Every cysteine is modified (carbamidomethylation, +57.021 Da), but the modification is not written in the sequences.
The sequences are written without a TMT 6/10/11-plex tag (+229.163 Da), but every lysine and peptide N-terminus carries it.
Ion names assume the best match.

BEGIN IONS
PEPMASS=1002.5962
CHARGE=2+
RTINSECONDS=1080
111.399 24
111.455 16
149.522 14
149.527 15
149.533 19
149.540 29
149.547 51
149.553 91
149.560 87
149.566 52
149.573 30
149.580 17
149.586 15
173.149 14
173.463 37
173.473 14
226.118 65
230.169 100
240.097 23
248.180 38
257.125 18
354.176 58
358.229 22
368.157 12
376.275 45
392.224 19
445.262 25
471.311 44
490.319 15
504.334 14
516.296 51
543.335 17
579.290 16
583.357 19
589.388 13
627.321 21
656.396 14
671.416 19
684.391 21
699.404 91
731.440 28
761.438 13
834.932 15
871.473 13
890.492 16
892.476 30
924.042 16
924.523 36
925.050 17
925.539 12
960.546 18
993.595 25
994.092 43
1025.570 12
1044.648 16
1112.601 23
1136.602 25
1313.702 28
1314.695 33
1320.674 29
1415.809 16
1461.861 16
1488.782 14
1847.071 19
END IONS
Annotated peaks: whole tag (230.169) | b9-H2O++ (699.404) | y1 (376.275) | precursor-NH3++ (994.092) | y9++ (731.440) | precursor-H2O++ (993.595) | y6 (960.546) | b3 (543.335) | b6 (1044.648) | b9 (1415.809) | y9 (1461.861) | y2 (490.319) | y3 (589.388)
Peptide: ALESGKLEEVNK
Reliability: 90%
Modifications: only the fixed ones
Precursor mass error: -4.6 ppm
Share of listed intensity explained: 24%
Bonds covered: 5 of 11
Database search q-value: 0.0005
From protein: Hsp90 chaperone protein kinase-targeting subunit (CTHT_0026190, G0S6B8)
Taxon: Chaetomium thermophilum
Precursor neutral mass: 2003.178 Da

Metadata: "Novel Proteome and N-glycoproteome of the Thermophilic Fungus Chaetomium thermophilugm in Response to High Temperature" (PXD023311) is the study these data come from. Organism(s): Thermochaetoides thermophila. Proteolysis: trypsin. MS instrument: Q Exactive Plus | fragmentation: HCD.